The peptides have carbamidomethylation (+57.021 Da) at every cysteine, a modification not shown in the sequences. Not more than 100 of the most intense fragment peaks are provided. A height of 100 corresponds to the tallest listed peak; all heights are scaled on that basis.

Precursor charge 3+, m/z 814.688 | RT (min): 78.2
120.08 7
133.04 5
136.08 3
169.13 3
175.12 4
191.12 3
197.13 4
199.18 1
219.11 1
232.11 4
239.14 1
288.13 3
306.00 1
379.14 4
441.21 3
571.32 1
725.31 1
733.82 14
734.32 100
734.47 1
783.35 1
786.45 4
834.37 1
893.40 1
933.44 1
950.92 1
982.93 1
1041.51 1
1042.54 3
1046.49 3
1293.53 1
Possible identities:
- FACVDGPEFDGHLVDFDQAM[+15.9949]R [highly likely, 90%]
PTMs: oxidation on M20 | Elemental formula: C106H152N28O35S2 | Monoisotopic mass: 2441.0416 Da | Intensity explained: 15% | Species: Clostridioides difficile
Fragment assignments: 175.12 -> y1 +R; 783.35 -> y6; 982.93 -> y17++; 219.11 -> b2 +FA; 379.14 -> b3 +C; 834.37 -> y7-CH4SO; 191.12 -> a2; 120.08 -> imm. F; 133.04 -> imm. C(cam)

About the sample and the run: Derived from Clostridioides difficile 630. Spore protein pellets in 8 M urea/100 mM NH4HCO3, sonicated, reduced (TCEP), alkylated (iodoacetamide), digested with Lys-C then trypsin, C18 desalted; nLC-1000 coupled to Q Exactive HF, DDA. Sample conditions: strain: 630; material: spores; extract: total spore proteins, urea 8 M. Digestion enzyme: trypsin. Which instrument and fragmentation? Q Exactive HF and HCD.